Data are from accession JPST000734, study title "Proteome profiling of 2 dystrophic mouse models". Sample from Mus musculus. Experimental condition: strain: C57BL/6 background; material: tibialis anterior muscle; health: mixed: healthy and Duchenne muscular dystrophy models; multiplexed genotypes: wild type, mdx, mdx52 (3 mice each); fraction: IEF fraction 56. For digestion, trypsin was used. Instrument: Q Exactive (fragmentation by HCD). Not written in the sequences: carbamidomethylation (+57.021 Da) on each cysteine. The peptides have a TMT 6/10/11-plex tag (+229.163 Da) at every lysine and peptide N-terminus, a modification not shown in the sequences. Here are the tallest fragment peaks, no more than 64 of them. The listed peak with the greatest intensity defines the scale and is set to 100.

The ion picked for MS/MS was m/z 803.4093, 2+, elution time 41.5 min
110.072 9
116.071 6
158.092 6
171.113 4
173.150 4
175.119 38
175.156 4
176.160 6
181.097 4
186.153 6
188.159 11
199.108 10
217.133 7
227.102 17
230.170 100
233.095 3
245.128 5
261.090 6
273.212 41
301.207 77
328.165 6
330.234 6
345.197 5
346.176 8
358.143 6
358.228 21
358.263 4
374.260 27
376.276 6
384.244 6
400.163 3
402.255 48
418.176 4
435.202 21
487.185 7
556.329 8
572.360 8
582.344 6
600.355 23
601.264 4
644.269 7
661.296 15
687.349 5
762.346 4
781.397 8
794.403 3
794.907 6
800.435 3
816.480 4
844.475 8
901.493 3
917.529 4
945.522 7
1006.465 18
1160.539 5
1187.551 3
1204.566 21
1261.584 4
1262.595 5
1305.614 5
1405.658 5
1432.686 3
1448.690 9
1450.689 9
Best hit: ATPTPFTPEMER
Probability: 99%
Competing matches: none found
PTMs: only the fixed ones
Calculated mass: 1604.8071 Da
Matched intensity: 78%
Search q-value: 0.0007
Protein: Nebulin (Neb, A0A571BF58)
Protein's organism: Mus musculus
Precursor neutral mass: 1604.804 Da
Order taken from the database: P3-T4, P5-F6, P8-E9, M10-E11
Peak identities:
- y1-NH3, 158.09
- internal-TP-CO, 171.11
- y1, 175.12
- internal-TP-H2O, 181.10
- internal-TP, 199.11
- internal-PF-CO, 217.13
- internal-PE, 227.10
- cleaved tag, 230.17
- internal-EM-CO, 233.10
- internal-PF, 245.13
- internal-EM, 261.09
- a1, 273.21
- b1, 301.21
- internal-TPF-H2O, 328.17
- internal-TPF, 346.18
- internal-PEM, 358.14
- a2, 374.26
- b2-H2O, 384.24
- b2, 402.26
- y3-NH3, 418.18
- y3, 435.20
- internal-PEME, 487.19
- a4, 572.36
- b4-H2O, 582.34
- b4, 600.36
- y5-NH3, 644.27
- y5, 661.30
- y6, 762.35
- parent-H2O²⁺, 794.40
- parent-H2O²⁺ M+1, 794.91
- a6, 816.48
- b6, 844.48
- a7, 917.53
- b7, 945.52
- y8, 1006.47
- y10, 1204.57
- y11, 1305.61